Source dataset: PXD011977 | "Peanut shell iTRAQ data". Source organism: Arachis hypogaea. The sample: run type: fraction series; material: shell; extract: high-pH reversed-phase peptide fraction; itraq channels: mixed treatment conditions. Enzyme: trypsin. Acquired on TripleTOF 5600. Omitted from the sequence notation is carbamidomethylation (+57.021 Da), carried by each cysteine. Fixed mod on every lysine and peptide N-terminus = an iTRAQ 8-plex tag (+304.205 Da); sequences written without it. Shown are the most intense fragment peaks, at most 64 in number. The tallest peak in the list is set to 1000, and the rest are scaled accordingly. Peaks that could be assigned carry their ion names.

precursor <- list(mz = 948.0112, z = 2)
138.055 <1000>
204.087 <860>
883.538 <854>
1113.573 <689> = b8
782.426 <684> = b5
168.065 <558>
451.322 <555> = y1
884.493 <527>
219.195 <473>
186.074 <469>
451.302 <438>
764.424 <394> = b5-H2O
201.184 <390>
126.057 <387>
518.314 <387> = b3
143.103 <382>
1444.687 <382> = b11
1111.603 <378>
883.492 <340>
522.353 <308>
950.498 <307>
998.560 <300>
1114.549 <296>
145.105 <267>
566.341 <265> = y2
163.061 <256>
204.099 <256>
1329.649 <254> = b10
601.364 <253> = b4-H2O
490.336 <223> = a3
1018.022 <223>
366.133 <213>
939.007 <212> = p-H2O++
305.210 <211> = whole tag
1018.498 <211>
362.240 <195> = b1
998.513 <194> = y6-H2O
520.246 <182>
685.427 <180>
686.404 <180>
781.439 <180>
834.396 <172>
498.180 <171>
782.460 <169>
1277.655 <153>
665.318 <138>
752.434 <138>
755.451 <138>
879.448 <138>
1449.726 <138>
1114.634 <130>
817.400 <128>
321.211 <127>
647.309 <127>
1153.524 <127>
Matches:
1. GGVTYPAYTDDK - very high, 99%
Formula: C71[13C]14H131N19[15N]2O27 | Theoretical neutral mass: 1893.9934 Da | Precursor error: +7.6 ppm | Intensity explained: 28% | Bond coverage: 6 of 11 | Protein match: Glucose-6-phosphate 1-dehydrogenase (Ahy_A04g017237, A0A445DAE4) | Location: 401-412 | Species: Arachis hypogaea